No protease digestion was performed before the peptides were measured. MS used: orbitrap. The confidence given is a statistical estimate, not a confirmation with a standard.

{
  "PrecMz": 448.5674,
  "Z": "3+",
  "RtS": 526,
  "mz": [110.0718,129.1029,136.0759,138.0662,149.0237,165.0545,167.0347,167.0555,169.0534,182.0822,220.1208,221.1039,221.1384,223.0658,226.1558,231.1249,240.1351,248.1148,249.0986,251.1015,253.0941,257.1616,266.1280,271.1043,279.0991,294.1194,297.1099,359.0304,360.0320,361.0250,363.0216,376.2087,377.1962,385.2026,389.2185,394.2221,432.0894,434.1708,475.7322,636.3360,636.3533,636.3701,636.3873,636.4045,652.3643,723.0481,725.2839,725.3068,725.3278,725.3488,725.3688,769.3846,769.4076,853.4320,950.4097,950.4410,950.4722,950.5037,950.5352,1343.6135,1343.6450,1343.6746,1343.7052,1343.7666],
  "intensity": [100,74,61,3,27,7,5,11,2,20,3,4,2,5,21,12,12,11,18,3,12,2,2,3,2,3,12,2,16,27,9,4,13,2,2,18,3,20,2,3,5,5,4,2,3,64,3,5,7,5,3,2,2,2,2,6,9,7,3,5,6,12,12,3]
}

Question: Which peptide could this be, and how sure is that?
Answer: KQHPKYKHDY (confidence 0.99)

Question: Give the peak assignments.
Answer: y1 (182.0822); y2 (297.1099); y3 (434.1708); y5 (725.3278); y6 (853.4320); y7 (950.4722); b2 (257.1616); b3 (394.2221); y2-H2O (279.0991); b2-NH3 (240.1351); b3-H2O (376.2087); b3-NH3 (377.1962); internal-PKY (389.2185); internal-PKYKHD (769.4076); imm(H) (110.0718); imm(Y) (136.0759)

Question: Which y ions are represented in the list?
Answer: y1, y2, y3, y5, y6 and y7.

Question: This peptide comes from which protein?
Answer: TP53-binding protein 1 (TP53BP1, Q12888), residues 1960 to 1969.

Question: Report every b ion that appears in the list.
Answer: b2 and b3.

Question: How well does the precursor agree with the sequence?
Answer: A theoretical m/z of 448.5667 puts the error at +1.6 ppm.